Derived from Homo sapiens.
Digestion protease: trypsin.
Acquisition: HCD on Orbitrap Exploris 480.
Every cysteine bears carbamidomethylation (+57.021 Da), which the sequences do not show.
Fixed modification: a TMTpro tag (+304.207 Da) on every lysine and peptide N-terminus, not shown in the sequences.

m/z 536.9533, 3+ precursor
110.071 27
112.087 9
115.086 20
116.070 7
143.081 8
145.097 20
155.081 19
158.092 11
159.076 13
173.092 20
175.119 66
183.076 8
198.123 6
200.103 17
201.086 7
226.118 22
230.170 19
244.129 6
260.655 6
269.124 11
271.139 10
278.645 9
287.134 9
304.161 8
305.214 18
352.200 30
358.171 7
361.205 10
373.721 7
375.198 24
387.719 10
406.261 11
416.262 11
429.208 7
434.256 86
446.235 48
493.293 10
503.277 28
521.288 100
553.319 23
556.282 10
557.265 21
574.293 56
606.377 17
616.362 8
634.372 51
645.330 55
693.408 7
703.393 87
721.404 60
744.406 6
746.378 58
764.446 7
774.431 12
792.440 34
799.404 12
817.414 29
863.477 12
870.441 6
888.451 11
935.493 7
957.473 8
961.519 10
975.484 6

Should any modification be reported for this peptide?
The answer is no.

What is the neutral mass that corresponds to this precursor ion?
From (m/z − 1.00728) × 3 we get 1607.838 Da.

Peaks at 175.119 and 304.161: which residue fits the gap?
The gap is 129.042, which matches glutamate (E), residue mass 129.043.

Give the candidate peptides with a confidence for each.
#1 ESLSAATAQAAER [0.99]

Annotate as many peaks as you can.
imm. R-NH3 (112.087), internal AA-CO (115.086), internal AA (143.081), internal AT-CO (145.097), internal AT-H2O (155.081), y(1)-NH3 (158.092), internal SA (159.076), internal AT (173.092), y(1) (175.119), internal AE-H2O (183.076), internal AQ (200.103), internal AE (201.086), internal AAT-H2O (226.118), internal AAT (244.129), internal AQA (271.139), y(5)-H2O 2+ (278.645), y(2)-NH3 (287.134), y(2) (304.161), whole tag (305.214), y(3)-NH3 (358.171), y(3) (375.198), a(1) (406.261), y(4)-NH3 (429.208), b(1) (434.256), y(4) (446.235), a(2) (493.293), b(2)-H2O (503.277), b(2) (521.288), y(5)-H2O (556.282), y(5)-NH3 (557.265), y(5) (574.293), a(3) (606.377), b(3)-H2O (616.362), b(3) (634.372), y(6) (645.330), a(4) (693.408), b(4)-H2O (703.393), b(4) (721.404), y(7) (746.378), a(5) (764.446), b(5)-H2O (774.431), b(5) (792.440), y(8)-H2O (799.404), y(8) (817.414), b(6) (863.477), y(9)-H2O (870.441), y(9) (888.451), y(10)-H2O (957.473), y(10) (975.484)

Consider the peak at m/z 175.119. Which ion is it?
m/z 175.119 is due to y(1), that is, the last residue (R), charge 1+.

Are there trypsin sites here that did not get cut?
No.

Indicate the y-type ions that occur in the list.
y1, y2, y3, y4, y5, y6, y7, y8, y9 and y10.